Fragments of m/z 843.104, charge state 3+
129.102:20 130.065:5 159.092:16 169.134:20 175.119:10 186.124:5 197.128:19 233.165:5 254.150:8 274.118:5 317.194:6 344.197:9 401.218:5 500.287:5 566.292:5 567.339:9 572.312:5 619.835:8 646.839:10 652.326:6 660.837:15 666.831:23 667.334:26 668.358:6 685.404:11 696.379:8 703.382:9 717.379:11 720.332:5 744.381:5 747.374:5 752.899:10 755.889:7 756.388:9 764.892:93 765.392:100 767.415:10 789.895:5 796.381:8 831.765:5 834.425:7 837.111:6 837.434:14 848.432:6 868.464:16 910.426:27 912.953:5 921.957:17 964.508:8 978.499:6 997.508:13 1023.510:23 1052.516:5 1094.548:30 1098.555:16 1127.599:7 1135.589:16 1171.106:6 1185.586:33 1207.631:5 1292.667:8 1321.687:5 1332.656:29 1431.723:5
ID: WSGKLLPHTGENIALNETYVER
Confidence: high
PTMs: none
Calculated monoisotopic mass: 2526.2867 Da
Matched intensity: 32%
Cleavages seen: 13 of 21
Protein: ROK family protein (Amuc_0590, B2UPF0)
Position in protein: 52-73
Species: Akkermansia muciniphila
Order not fixed by the main ion series: G3-L5, P7-E11, Y19-E21
Ion assignments: 159.092 imm(W) | 175.119 y1 | 274.118 b2 | 566.292 y4 | 572.312 b5 | 652.326 b12-NH3++ | 660.837 b12++ | 667.334 y5 | 685.404 b6 | 717.379 b13++ | 744.381 b14-NH3++ | 752.899 b14++ | 796.381 y6 | 837.434 precursor-NH3+++ | 910.426 y7 | 912.953 y16-H2O++ | 921.957 y16++ | 978.499 y17++ | 1023.510 y8 | 1094.548 y9 | 1127.599 y20++ | 1171.106 y21++ | 1207.631 y10 | 1321.687 y11

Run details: The sample was taken from Akkermansia muciniphila ATCC BAA-835. Sample details: strain: MucT (ATCC BAA-835); material: cells; medium: basal medium; treatment: vehicle control; time: 21 h. Digestion enzyme: trypsin. Instrument and fragmentation method: Orbitrap Exploris 480, HCD.